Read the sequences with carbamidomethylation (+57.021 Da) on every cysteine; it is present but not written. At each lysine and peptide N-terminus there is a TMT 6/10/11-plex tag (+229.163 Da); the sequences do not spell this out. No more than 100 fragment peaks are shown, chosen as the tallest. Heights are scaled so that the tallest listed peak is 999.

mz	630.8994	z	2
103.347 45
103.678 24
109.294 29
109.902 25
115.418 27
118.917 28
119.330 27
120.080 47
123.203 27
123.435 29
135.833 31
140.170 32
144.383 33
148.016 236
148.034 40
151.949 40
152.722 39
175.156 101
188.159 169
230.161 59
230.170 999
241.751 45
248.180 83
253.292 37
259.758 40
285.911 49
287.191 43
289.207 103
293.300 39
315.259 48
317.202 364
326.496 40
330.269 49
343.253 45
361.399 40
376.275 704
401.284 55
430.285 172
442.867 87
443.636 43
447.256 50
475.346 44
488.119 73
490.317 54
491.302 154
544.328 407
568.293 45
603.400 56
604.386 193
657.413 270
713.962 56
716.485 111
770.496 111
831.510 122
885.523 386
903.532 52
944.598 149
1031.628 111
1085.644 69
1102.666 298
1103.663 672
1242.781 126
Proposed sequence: SLNILDK - 85%; else SLNLLDK - 10%
Modifications: only the fixed ones
Elemental formula: C51[13C]8H103N11[15N]2O16
Precursor error: -1.0 ppm
Intensity explained: 53%
Backbone bonds with an ion: 6 of 6
Annotated peaks for the first candidate: cleaved tag at 230.170 | a1 at 289.207 | b1 at 317.202 | y1 at 376.275 | b2 at 430.285 | y2 at 491.302 | b3 at 544.328 | y3 at 604.386 | b4 at 657.413 | b5 at 770.496 | y5 at 831.510 | b6 at 885.523 | y6 at 944.598

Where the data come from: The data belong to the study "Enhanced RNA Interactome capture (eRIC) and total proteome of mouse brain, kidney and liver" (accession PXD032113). Organism(s): Mus musculus. Organ cryosections UV-crosslinked (254 nm) or not, lysed, poly(A) RNPs captured on LNA2.T beads and RNase-eluted; SP3 digestion, TMT10plex labelling, high-pH fractionation; nano-LC C18 on Orbitrap Fusion Lumos, positive DDA. The sample: strain: C57BL/6J; genotype: wild type. Digestion of the proteins employed trypsin. Instrument = Orbitrap Fusion Lumos.